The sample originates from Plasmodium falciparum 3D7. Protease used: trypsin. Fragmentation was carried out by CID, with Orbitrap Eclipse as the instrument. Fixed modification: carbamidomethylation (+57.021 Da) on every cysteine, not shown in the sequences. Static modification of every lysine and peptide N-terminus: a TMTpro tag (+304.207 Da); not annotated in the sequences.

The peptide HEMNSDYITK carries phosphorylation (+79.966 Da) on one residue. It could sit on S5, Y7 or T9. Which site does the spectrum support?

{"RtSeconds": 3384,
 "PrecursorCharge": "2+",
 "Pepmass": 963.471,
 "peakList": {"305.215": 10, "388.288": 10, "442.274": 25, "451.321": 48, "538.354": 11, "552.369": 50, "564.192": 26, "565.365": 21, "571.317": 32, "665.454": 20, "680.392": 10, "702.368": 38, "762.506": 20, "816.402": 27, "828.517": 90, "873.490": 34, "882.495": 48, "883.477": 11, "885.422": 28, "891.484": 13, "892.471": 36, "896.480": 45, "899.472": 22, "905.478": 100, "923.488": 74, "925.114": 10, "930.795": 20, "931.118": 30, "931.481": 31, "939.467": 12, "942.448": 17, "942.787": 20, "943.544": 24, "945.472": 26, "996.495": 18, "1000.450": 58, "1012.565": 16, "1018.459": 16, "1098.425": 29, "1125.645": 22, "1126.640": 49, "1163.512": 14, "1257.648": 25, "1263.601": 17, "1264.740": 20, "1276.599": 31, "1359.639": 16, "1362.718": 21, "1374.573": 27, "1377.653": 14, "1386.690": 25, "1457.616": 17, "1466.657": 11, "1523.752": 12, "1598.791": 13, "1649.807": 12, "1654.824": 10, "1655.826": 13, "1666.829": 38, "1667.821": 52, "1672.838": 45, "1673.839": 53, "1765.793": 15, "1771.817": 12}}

S5 bears the modification, and the peptide is HEMNS(ph)DYITK. Putting the modification on S5 matches y4+ at 828.517, y5+ at 943.544 and b6+ at 1098.425; putting it on Y7 does not. Modification at S5 explains y2+ at 552.369, y4+ at 828.517 and b6+ at 1098.425; modification at T9 does not.

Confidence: 0.99
Fragment matches: 451.321 = y1+, 552.369 = y2+, 665.454 = y3+, 828.517 = y4+, 943.544 = y5+, 442.274 = b1+, 571.317 = b2+, 816.402 = b4+, 1098.425 = b6+, 1374.573 = b8+, 1012.565 = y6-H3PO4+, 1257.648 = y8-H3PO4+, 1386.690 = y9-H3PO4+, 1466.657 = y9-H2O+, 885.422 = b5-H3PO4+, 1000.450 = b6-H3PO4+, 1163.512 = b7-H3PO4+, 1276.599 = b8-H3PO4+, 1377.653 = b9-H3PO4+, 1457.616 = b9-H2O+, 305.215 = cleaved tag